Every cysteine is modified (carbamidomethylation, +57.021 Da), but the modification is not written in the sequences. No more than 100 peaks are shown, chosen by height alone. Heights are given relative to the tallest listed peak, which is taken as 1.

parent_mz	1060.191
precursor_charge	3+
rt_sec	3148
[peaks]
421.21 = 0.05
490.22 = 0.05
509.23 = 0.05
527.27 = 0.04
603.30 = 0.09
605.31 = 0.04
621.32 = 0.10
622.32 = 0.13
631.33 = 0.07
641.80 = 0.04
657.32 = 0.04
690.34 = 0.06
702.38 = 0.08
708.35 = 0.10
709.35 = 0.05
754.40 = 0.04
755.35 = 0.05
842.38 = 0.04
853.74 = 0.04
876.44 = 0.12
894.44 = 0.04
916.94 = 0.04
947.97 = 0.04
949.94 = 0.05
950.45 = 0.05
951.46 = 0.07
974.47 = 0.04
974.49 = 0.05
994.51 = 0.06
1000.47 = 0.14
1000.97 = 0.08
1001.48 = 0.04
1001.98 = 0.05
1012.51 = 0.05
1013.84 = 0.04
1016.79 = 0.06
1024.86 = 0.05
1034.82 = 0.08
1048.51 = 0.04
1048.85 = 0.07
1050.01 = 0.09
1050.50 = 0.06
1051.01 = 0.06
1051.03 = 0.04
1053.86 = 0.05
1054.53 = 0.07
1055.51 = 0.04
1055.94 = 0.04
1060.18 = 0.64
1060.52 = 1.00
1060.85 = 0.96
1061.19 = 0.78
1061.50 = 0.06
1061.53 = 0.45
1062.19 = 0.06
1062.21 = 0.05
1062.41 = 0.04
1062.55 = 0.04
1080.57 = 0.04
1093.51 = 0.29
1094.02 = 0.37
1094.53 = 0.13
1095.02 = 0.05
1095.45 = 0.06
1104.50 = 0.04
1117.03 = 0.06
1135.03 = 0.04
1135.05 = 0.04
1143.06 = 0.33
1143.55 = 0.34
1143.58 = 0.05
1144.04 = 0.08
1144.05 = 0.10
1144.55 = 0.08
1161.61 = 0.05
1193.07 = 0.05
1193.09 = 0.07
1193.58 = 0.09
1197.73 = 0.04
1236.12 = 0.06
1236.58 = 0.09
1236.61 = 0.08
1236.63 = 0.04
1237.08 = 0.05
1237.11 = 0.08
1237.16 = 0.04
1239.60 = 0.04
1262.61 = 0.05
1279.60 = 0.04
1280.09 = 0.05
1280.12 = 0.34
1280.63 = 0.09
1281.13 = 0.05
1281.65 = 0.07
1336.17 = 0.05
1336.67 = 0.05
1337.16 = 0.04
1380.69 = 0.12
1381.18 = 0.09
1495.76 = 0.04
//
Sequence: SGLYSLSSVVSVTSSSQPVTCNVAHPATNTK (good, 90%)
Molecular formula: C134H220N38O49S
Calculated mass: 3177.5612 Da
Share of listed intensity explained: 30%
Backbone bonds with an ion: 11 of 30
Termini: one end was not made by the enzyme
Order not fixed by the main ion series: S1-Y4, S8-V9, S14-V19, T20-H25, P26-K31
Assignments:
1094.02,y21++ isotope
1143.55,y22++ isotope
1143.06,y22++
1093.51,y21++
1000.47,y19++
1094.53,y21++ 2nd isotope
876.44,b9-H2O+
1144.05,y22++ 2nd isotope
621.32,b6+
708.35,b7+
603.30,b6-H2O+
1050.01,y20++
1000.97,y19++ isotope
1144.55,y22++ 3rd isotope
631.33,y6+
1054.53,prec-NH3+++
690.34,b7-H2O+
1236.12,y24++
1161.61,b12-H2O+
1001.98,y19++ 3rd isotope
490.22,b5-H2O+
950.45,y18++ isotope
949.94,y18++
1336.17,y26++
1336.67,y26++ isotope
421.21,b4+
1080.57,b11+
657.32,y12++
1001.48,y19++ 2nd isotope
1337.16,y26++ 2nd isotope
894.44,b9+
1279.60,y25++

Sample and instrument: The sample was obtained from Homo sapiens. Recorded for this sample: strain: FreeStyle 293-F; material: cells; treatment: GIP (1-42); dose: 1 µM; time: 10 min. Enzyme: trypsin.